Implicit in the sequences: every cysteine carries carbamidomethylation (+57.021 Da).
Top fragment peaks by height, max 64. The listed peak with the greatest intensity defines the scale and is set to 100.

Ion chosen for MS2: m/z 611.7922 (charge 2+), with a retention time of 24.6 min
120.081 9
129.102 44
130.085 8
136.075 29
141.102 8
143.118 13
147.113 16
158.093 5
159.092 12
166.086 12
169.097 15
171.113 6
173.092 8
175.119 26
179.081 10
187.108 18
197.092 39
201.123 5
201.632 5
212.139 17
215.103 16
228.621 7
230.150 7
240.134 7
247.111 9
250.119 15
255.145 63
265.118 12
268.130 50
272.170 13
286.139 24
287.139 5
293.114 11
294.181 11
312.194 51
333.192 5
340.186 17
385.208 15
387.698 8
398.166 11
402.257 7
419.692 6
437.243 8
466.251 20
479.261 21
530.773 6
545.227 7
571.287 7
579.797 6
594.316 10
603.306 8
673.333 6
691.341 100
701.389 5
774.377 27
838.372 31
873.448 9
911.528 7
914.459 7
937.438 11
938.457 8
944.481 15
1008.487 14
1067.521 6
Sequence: [Acetyl]-ATAVM[Oxidation]PDGQFK
How sure: 85%
Close rivals: something else (confidence 15%)
Calculated mass: 1221.5700 Da; Intensity explained: 50%; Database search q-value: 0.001; Residues whose order the peaks leave open: A1-T2, P6-D7, G8-Q9
Assignments:
691.341 y6
268.130 b3-H2O
129.102 y1-H2O
197.092 b2-H2O
838.372 y7
774.377 y7-CH4SO
286.139 b3
479.261 y4
187.108 a2
215.103 b2
147.113 y1
944.481 y9-CH4SO
385.208 b4
1008.487 y9
937.438 y8
398.166 internal PDGQ
294.181 y2
120.081 imm F
873.448 y8-CH4SO
130.085 y1-NH3
419.692 y7++
579.797 parent-CH4SO++
673.333 y6-H2O

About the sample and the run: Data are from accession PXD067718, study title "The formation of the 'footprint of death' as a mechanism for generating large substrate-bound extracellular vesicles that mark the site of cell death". The sample was sourced from Homo sapiens. The study describes a substrate-bound membranous 'footprint of death' (FOOD) left by retracting apoptotic cells, which vesicularises into large extracellular vesicles. Label-free proteomics compared proteins in FOOD enriched in situ from A431 cells after apoptosis induction with proteins in apoptotic cells. Each sample was separated by gel electrophoresis into 10 bands analysed separately. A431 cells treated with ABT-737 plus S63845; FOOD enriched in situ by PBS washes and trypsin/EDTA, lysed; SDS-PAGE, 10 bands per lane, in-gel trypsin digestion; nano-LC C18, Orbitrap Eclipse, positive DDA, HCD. The sample: strain: A431; treatment: BH3-mimetic cocktail (ABT-737 plus S63845); dose: 2.5 µM ABT-737, 0.5 µM S63845. The digest was prepared with trypsin. Fragment spectra were generated by HCD and measured on Orbitrap Eclipse.